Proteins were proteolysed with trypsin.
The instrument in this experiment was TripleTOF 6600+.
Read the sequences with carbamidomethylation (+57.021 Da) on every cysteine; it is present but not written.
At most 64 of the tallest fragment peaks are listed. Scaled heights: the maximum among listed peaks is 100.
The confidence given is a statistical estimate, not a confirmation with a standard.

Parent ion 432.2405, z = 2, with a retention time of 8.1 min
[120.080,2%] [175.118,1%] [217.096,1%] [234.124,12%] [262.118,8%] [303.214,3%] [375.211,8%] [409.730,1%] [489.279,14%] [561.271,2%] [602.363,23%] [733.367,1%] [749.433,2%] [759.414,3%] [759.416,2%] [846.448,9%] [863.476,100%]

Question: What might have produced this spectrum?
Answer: NFLGEKR
Probability correct: 99%

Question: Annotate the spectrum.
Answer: 120.080 (F immonium), 175.118 (y1), 234.124 (a2), 262.118 (b2), 303.214 (y2), 489.279 (y4), 561.271 (b5), 602.363 (y5), 749.433 (y6), 863.476 (p)

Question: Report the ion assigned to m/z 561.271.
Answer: The ion at m/z 561.271 is b5, corresponding to the first 5 residues (NFLGE), charge 1+.

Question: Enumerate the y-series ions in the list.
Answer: y1, y2, y4, y5 and y6.